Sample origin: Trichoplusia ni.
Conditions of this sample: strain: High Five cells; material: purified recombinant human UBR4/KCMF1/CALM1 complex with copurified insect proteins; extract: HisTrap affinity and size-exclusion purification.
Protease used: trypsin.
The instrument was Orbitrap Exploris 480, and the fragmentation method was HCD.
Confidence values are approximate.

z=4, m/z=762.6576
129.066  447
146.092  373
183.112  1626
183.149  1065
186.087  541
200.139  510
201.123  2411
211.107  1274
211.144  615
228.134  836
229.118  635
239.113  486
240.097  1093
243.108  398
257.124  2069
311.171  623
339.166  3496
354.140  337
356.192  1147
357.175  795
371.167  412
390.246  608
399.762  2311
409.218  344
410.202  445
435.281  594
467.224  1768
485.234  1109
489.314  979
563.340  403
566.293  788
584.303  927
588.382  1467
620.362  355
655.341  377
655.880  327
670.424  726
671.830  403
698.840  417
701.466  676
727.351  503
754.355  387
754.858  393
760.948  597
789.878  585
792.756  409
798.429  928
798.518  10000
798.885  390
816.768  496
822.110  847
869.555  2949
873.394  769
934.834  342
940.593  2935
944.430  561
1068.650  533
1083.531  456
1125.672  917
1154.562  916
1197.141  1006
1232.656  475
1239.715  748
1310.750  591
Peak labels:
390.25 y3 +SRK
489.31 y4 +V
588.38 y5 +V
701.47 y6 +I
798.52 y7 +P
399.76 y7++
869.56 y8 +A
435.28 y8++
940.59 y9 +A
1068.65 y10 +Q
1125.67 y11 +G
563.34 y11++
1239.72 y12 +N
620.36 y12++
1310.75 y13 +A
655.88 y13++
760.95 y15++ +PI
1197.14 y23++
798.43 y23+++
1232.66 y24++ +A
822.11 y24+++
229.12 b2 +EV
357.18 b3 +Q
485.23 b4 +Q
584.30 b5 +V
655.34 b6 +A
211.11 b2-H2O
339.17 b3-H2O
467.22 b4-H2O
566.29 b5-H2O
201.12 a2
183.15 int(PI-CO)
186.09 int(AN)
200.14 int(VQ-CO)
211.14 int(PI)
228.13 int(VQ)
243.11 int(ANG)
257.12 int(QQ)
356.19 int(VQQ)
371.17 int(ANGQ)
Call: EVQQVAPTNTSKDEPIANGQAAPIVVSRK - 0.99
Molecular formula: C130H219N39O45; Precursor error: -1.1 ppm; Explained intensity: 79%; Backbone bonds with an ion: 17 of 28; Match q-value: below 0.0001; Source protein: Venom dipeptidyl peptidase 4 (LOC113501552, A0A7E5WD01); Precursor neutral mass: 3046.601 Da; Residues whose order the peaks leave open: E1-V2, P7-E14, P15-I16, S27-K29